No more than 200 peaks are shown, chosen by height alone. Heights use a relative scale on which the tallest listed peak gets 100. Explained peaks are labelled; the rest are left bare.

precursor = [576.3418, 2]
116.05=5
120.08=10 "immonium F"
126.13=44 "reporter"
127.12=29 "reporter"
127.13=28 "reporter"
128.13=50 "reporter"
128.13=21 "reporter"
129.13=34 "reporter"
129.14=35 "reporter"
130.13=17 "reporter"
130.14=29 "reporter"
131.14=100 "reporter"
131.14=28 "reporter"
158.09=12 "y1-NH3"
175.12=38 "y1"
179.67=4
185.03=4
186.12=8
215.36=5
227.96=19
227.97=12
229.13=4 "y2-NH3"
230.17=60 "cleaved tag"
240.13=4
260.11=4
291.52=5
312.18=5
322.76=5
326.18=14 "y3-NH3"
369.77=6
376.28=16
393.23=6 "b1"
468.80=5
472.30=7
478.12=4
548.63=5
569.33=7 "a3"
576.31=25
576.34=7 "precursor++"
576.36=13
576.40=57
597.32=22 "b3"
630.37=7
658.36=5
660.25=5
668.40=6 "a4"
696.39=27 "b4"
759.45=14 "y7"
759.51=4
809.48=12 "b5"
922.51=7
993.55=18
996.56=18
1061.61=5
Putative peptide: [TMT6plex]-YGFVLPAR (confidence 95%)
Elemental formula: C53[13C]4H87N12[15N]O12; Precursor mass error: -1.0 ppm; Explained intensity: 70%; Protein: LP17541p (Dmel\CG3108, Q9W475); Residues: 1085-1092; Taxon: Drosophila melanogaster; Residues whose order the peaks leave open: G2-F3, P6-A7

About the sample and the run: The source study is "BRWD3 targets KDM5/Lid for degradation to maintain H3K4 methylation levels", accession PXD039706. Organism: Drosophila melanogaster. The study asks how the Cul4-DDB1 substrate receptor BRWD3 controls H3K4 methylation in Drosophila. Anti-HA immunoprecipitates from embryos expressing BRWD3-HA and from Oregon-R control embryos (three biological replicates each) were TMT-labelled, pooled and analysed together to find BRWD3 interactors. Sample conditions: material: embryos; time: 18-24 h after egg laying; extract: anti-HA immunoprecipitation; mixed conditions: BRWD3-HA IP and Oregon-R control IP, 3 replicates each. Digestion enzyme: trypsin. The instrument was Orbitrap Fusion, and the fragmentation method was HCD.